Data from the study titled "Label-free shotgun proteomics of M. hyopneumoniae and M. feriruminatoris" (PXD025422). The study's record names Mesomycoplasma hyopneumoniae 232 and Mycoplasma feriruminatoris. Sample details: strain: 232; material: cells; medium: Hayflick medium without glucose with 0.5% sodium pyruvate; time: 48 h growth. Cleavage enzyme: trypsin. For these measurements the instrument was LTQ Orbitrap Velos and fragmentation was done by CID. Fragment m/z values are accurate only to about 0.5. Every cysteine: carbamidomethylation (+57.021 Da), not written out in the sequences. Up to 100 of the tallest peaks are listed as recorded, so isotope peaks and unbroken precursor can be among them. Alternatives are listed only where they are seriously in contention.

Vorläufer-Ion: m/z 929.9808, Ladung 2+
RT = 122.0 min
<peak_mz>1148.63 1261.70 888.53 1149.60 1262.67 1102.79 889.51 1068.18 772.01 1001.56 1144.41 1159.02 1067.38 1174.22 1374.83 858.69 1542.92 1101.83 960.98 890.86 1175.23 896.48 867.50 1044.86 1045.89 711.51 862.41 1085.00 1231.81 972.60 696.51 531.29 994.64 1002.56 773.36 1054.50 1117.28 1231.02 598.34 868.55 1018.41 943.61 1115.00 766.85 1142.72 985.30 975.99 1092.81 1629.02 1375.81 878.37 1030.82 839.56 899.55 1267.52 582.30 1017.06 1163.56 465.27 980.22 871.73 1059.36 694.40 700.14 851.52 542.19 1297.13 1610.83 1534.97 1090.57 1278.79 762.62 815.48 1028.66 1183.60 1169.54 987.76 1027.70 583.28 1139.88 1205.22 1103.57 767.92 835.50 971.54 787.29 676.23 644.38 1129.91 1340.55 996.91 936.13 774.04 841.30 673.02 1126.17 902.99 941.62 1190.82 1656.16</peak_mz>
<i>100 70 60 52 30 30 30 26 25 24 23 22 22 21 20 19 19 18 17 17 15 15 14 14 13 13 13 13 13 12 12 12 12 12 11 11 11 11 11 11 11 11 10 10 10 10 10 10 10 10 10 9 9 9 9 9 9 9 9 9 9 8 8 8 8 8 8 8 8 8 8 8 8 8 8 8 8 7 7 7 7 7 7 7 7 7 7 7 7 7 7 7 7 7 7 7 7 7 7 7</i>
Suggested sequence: NDSPAIIFIDELDAIGR
Confidence: confident, 99%
Other candidates: n/a
PTMs: none
Chemical formula: C82H131N21O28
Monoisotopic mass: 1857.9472 Da
Mass error: -0.1 ppm
Matched intensity: 39%
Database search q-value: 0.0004
Organism: Mesomycoplasma hyopneumoniae
Peaks accounted for: 531.29 = y5+; 644.38 = y6+; 773.36 = y7+; 888.53 = y8+; 1001.56 = y9+; 1148.63 = y10+; 1261.70 = y11+; 1374.83 = y12+; 1542.92 = y14+; 772.01 = y14++; 815.48 = y15++; 598.34 = b6+; 711.51 = b7+; 971.54 = b9+; 694.40 = b7-NH3+; 1610.83 = b15-NH3+; 943.61 = a9+; 889.51 = y8+ M+1; 1002.56 = y9+ M+1; 1149.60 = y10+ M+1; 1262.67 = y11+ M+1; 1375.81 = y12+ M+1